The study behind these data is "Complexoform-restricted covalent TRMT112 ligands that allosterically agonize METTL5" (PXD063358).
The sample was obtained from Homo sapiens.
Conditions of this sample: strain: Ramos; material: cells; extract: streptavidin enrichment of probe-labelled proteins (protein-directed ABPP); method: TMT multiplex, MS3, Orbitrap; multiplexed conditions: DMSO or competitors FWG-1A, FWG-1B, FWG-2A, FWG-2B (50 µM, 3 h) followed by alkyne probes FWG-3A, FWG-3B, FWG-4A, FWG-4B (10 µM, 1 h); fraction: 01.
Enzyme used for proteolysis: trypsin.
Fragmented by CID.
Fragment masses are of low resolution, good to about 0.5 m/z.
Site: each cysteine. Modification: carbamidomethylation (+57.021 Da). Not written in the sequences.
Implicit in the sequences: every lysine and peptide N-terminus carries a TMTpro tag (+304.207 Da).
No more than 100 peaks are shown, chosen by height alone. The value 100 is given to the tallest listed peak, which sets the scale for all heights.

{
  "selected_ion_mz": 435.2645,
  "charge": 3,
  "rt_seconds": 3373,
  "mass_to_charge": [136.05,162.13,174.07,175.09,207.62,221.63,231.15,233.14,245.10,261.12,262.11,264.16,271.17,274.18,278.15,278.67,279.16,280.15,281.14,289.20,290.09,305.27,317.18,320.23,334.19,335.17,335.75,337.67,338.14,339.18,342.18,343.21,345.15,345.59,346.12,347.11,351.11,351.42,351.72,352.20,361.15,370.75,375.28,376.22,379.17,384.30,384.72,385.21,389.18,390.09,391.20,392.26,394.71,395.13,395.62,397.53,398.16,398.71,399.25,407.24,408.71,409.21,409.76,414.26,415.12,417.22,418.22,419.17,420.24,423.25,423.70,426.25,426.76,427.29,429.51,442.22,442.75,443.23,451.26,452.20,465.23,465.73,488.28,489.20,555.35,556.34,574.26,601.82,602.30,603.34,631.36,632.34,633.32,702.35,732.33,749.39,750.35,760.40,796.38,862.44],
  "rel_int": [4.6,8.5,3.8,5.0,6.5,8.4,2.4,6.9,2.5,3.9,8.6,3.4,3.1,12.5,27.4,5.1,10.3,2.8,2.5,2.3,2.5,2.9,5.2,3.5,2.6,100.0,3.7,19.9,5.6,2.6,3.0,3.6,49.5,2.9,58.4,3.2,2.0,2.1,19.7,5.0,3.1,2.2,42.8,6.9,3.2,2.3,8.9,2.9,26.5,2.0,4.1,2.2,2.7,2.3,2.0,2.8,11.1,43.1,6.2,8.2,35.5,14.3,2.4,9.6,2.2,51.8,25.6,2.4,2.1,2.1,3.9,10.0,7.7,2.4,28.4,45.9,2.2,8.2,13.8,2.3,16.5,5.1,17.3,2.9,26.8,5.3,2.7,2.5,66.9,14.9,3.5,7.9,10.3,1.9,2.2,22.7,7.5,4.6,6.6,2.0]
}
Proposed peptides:
- HLFNIISR (prob. 0.99)
Chemical formula: C54[13C]7H99N15[15N]2O14
Mass error: -1.2 ppm
Intensity explained: 37%
Bonds covered: 7 of 7
Protein match: Ubiquitin carboxyl-terminal hydrolase 1 (USP1, O94782)
Residues: 111-118
Organism: Homo sapiens
Precursor neutral mass: 1302.772 Da
Order not fixed by the main ion series: none
Marked peaks: 175.09 is y1 | 262.11 is y2 | 488.28 is y4 | 602.30 is y5 | 749.39 is y6 | 862.44 is y7 | 442.22 is b1 | 221.63 is b1++ | 555.35 is b2 | 278.15 is b2++ | 702.35 is b3 | 351.72 is b3++ | 408.71 is b4++ | 465.23 is b5++ | 414.26 is a1 | 375.28 is y3 or y6++ | 429.51 is precursor-H2O+++ | 489.20 is y4 M+1 | 603.34 is y5 M+1 | 750.35 is y6 M+1